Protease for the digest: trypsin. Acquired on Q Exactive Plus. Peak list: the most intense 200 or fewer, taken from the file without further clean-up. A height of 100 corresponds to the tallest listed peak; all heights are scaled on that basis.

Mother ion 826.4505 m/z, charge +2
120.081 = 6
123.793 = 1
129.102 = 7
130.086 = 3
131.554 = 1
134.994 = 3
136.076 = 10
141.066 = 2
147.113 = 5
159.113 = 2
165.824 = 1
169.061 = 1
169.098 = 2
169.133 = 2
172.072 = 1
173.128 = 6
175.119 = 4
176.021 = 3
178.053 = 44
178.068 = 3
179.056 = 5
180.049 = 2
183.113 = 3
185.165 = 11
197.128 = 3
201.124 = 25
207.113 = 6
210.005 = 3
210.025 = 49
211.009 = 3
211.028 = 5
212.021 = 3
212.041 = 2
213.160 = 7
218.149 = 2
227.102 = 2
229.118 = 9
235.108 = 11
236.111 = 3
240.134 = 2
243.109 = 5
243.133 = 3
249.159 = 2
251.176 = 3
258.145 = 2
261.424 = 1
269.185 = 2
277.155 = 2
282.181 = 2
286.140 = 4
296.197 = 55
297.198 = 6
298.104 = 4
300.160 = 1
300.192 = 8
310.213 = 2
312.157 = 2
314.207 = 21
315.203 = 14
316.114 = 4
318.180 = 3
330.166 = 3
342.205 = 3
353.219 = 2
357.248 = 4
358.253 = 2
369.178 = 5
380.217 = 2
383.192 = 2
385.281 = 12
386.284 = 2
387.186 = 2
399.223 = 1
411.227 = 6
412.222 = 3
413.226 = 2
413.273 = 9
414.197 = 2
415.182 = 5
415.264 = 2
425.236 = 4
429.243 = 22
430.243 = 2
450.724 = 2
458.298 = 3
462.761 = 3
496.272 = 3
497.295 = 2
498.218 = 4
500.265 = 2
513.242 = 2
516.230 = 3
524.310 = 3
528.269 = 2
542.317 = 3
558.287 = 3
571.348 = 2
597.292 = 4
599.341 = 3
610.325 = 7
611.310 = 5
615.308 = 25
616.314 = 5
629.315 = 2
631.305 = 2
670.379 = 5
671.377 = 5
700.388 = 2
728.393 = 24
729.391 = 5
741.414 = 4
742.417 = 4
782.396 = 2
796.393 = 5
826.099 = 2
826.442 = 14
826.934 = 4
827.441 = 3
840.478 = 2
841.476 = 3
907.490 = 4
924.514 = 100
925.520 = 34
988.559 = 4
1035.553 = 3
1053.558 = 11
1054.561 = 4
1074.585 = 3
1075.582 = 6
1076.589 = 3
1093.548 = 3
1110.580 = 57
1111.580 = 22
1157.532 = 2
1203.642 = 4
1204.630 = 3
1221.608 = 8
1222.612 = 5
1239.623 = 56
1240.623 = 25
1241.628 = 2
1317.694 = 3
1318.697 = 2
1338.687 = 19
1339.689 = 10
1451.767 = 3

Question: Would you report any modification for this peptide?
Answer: No modifications to list.

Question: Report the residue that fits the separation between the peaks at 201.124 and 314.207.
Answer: The difference is 113.083, which corresponds to leucine or isoleucine (L/I), residue mass 113.084.

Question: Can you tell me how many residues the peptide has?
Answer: 16 residues.

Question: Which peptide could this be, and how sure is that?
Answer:
- LSLVEGEPVLGENPAK | confident, 99%

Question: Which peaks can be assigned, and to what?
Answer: 129.102 (y_1-H2O); 130.086 (y_1-NH3); 147.113 (y_1); 169.098 (PA internal); 169.133 (PV-CO internal); 173.128 (a_2); 183.113 (b_2-H2O); 185.165 (LV-CO internal); 197.128 (PV internal); 201.124 (b_2); 213.160 (LV internal); 218.149 (y_2); 227.102 (EP internal); 229.118 (VE internal); 282.181 (SLV-H2O internal); 286.140 (VEG internal); 296.197 (b_3-H2O); 297.198 (b_3-H2O iso1); 298.104 (EGE-H2O internal); 300.192 (SLV internal); 310.213 (PVL internal); 314.207 (b_3); 315.203 (y_3); 316.114 (EGE internal); 342.205 (LVE internal); 383.192 (GEPV internal); 385.281 (a_4); 386.284 (a_4 iso1); 399.223 (LVEG internal); 412.222 (y_4-NH3); 413.273 (b_4); 414.197 (LGEN internal); 415.182 (VEGE internal); 429.243 (y_4); 430.243 (y_4 iso1); 462.761 (y_9++); 524.310 (b_5-H2O); 542.317 (b_5); 558.287 (y_5); 571.348 (a_6); 597.292 (y_6-H2O); 599.341 (b_6); 611.310 (y_12-H2O++); 615.308 (y_6); 616.314 (y_6 iso1); 700.388 (a_7); 728.393 (b_7); 729.391 (b_7 iso1); 907.490 (y_9-NH3); 924.514 (b_9); 925.520 (b_9 iso1); 1035.553 (y_10-H2O); 1053.558 (y_10); 1054.561 (y_10 iso1); 1093.548 (y_11-NH3); 1110.580 (y_11); 1111.580 (y_11 iso1); 1221.608 (y_12-H2O); 1222.612 (y_12-H2O iso1); 1239.623 (y_12); 1240.623 (y_12 iso1); 1241.628 (y_12 iso2); 1338.687 (y_13); 1339.689 (y_13 iso1); 1451.767 (y_14)

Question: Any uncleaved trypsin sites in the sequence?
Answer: Missed cleavages: none.